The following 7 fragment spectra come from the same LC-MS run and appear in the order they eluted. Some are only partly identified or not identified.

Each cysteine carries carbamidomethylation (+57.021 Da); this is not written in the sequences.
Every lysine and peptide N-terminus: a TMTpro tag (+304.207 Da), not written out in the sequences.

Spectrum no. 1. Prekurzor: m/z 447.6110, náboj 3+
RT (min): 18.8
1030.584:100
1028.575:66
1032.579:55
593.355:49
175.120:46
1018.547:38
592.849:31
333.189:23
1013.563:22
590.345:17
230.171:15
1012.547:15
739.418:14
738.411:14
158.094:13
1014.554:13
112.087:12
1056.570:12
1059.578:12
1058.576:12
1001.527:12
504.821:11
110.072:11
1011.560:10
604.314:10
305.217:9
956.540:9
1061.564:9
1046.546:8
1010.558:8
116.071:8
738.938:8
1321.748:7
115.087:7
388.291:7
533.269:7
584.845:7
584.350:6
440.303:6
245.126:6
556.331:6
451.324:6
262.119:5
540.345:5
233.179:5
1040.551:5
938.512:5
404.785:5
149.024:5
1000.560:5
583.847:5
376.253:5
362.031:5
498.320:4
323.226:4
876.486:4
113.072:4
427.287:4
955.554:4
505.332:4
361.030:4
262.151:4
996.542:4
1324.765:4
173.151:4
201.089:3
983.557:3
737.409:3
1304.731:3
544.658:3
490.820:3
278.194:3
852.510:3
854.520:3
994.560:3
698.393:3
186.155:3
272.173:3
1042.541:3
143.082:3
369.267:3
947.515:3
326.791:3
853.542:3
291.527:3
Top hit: KAAEASR
Reliability: very likely
Identified fragments:
112.087  immonium R-NH3
158.094  y1-NH3
175.120  y1
245.126  y2-NH3
262.151  y2
305.217  whole tag
333.189  y3
369.267  b1²⁺
404.785  b2²⁺
440.303  b3²⁺
504.821  b4²⁺
533.269  y5
540.345  b5²⁺
583.847  b6²⁺
584.350  b6²⁺ iso1
604.314  y6

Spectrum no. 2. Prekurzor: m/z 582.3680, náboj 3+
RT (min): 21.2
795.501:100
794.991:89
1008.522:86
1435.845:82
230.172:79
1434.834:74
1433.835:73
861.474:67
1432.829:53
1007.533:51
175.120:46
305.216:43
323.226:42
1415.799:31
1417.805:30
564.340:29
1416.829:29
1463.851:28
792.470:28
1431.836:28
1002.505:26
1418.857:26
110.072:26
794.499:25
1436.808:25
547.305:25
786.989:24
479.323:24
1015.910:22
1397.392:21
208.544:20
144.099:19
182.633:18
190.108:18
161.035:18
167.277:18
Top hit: unassigned

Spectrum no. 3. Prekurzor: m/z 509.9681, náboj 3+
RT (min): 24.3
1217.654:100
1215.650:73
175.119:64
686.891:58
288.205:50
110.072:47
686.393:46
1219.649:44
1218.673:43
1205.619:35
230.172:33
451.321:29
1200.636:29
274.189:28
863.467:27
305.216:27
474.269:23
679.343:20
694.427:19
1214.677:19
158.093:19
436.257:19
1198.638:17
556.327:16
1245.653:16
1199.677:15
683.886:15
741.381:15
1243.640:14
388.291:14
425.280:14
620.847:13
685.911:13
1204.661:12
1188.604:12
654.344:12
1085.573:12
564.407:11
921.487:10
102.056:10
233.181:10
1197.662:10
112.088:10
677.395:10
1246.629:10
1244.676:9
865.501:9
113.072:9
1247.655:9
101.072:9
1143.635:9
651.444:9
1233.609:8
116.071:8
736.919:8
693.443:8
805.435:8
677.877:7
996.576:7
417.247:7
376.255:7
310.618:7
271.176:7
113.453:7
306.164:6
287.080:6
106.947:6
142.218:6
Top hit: MQDKELR
Reliability: likely
Identified fragments:
101.072  immonium Q
102.056  immonium E
112.088  immonium R-NH3
158.093  y1-NH3
175.119  y1
271.176  y2-NH3
288.205  y2
305.216  whole tag
417.247  y3
425.280  y4²⁺
436.257  b1
556.327  b4²⁺
620.847  b5²⁺
677.395  b6²⁺
679.343  b3

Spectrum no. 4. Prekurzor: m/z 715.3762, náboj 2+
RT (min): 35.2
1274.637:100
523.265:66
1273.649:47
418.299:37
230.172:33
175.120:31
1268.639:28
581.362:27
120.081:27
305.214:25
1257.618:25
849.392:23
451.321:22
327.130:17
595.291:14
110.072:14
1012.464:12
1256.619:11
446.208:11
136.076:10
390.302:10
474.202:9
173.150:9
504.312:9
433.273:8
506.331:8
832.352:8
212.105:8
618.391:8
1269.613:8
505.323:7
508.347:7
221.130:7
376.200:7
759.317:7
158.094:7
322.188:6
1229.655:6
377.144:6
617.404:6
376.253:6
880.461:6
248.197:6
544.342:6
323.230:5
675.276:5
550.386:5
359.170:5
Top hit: LYPNDFNSR
Reliability: likely
Identified fragments:
120.081  immonium F
136.076  immonium Y
158.094  y1-NH3
175.120  y1
305.214  whole tag
327.130  internal PND
359.170  y3-NH3
376.200  y3
390.302  a1
418.299  b1
474.202  internal PNDF
523.265  y4
581.362  b2
675.276  internal PNDFNS
832.352  y7-NH3
849.392  y7
1012.464  y8

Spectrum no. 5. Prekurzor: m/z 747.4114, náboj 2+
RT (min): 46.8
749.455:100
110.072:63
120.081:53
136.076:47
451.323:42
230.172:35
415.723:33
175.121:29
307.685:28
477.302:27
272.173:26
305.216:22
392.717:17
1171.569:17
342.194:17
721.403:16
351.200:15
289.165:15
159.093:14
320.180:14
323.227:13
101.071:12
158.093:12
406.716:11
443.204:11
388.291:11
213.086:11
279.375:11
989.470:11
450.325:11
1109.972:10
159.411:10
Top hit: unknown

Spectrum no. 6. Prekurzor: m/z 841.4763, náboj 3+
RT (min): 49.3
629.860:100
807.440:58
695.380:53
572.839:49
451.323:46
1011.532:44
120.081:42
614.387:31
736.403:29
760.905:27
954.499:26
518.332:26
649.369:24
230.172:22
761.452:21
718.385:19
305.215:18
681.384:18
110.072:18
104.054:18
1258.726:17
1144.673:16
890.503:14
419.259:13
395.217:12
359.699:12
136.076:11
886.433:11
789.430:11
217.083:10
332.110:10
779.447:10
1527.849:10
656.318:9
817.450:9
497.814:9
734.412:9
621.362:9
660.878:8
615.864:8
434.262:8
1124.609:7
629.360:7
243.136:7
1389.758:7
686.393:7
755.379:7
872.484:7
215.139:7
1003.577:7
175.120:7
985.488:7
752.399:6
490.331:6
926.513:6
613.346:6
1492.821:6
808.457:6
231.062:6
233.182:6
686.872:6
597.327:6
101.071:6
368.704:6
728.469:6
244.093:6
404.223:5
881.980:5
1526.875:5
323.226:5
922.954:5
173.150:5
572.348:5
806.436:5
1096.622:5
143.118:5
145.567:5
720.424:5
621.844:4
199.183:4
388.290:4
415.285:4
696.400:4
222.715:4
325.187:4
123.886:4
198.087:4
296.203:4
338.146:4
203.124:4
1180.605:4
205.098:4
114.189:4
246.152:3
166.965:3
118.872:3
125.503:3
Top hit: no peptide assigned

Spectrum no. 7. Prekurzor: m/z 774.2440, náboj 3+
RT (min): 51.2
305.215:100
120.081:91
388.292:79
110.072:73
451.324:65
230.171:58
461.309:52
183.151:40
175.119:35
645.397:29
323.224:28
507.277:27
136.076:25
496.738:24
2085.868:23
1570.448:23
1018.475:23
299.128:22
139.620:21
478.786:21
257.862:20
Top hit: no reliable match

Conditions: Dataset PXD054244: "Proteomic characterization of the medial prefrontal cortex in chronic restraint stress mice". The sample was obtained from Mus musculus. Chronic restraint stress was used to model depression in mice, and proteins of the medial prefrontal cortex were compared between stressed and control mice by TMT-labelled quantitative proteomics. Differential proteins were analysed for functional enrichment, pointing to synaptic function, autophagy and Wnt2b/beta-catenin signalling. The sample: material: medial prefrontal cortex. Cleavage enzyme: trypsin. Instrument = Orbitrap Fusion Lumos.